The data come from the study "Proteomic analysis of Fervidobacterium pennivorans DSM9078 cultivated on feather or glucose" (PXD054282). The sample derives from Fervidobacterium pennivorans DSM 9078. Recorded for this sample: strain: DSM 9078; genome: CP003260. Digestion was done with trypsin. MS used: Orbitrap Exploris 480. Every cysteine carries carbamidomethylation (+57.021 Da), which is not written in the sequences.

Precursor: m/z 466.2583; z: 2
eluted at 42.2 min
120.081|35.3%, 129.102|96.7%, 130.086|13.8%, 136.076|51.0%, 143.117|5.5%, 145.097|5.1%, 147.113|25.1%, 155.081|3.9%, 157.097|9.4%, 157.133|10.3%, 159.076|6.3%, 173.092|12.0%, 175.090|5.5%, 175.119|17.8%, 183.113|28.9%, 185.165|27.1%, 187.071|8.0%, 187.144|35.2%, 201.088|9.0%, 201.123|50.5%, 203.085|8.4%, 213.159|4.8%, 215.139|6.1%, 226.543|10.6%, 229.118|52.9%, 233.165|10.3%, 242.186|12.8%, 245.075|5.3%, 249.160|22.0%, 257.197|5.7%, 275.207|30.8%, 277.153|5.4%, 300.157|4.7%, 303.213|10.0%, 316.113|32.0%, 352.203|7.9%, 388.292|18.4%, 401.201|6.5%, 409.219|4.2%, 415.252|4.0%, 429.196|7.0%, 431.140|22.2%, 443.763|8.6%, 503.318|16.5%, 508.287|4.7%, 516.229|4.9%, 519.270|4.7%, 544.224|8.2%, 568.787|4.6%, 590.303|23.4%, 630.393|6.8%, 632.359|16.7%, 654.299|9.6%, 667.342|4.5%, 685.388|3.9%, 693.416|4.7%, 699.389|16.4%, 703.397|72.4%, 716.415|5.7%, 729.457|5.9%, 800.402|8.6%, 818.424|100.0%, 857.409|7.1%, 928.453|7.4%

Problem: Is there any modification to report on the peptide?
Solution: None to report.

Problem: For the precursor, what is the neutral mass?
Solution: 930.502 Da, calculated as (m/z − 1.00728) × 2.

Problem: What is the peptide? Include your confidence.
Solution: LDAEDLKK
Probability: 99%

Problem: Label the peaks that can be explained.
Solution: y1-H2O at 129.10; y1-NH3 at 130.09; y1 at 147.11; internal-DA-CO at 159.08; internal-AE-CO at 173.09; internal-DA at 187.07; internal-AE at 201.09; a2 at 201.12; b2 at 229.12; internal-LK at 242.19; internal-ED at 245.08; y2-H2O at 257.20; y2 at 275.21; b3 at 300.16; internal-DAE at 316.11; y6^2+ at 352.20; y3 at 388.29; y7-NH3^2+ at 401.20; b4 at 429.20; internal-DAED at 431.14; y4 at 503.32; a5 at 516.23; b5 at 544.22; y5 at 632.36; y6-H2O at 685.39; y6 at 703.40; y7 at 818.42

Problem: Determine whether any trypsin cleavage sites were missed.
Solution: After K7; 1 in total.